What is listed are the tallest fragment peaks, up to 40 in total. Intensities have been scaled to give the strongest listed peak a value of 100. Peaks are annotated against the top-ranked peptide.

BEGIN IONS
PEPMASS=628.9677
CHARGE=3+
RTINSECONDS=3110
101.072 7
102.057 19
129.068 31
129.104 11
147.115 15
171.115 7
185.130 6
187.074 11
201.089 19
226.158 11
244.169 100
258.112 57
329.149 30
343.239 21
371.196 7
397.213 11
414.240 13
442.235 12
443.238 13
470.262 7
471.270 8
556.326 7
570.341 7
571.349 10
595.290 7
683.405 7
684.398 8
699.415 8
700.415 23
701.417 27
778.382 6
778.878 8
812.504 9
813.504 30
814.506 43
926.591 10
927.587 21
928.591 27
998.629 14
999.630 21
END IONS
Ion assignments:
* 147.12 = y1+ +K
* 778.38 = y14++
* 129.10 = y1-H2O+
* 171.12 = a2+
* 101.07 = imm. Q
* 102.06 = imm. E
* 778.88 = y14++ M+1
Ranked matches:
1) TPMMWDIAHEVGQNAGK (60%)
2) another sequence or form (40%)

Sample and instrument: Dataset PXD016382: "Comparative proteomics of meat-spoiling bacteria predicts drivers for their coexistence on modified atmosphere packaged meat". The proteins had been digested by trypsin. The spectra come from Q Exactive HF-X, and fragmentation was by HCD.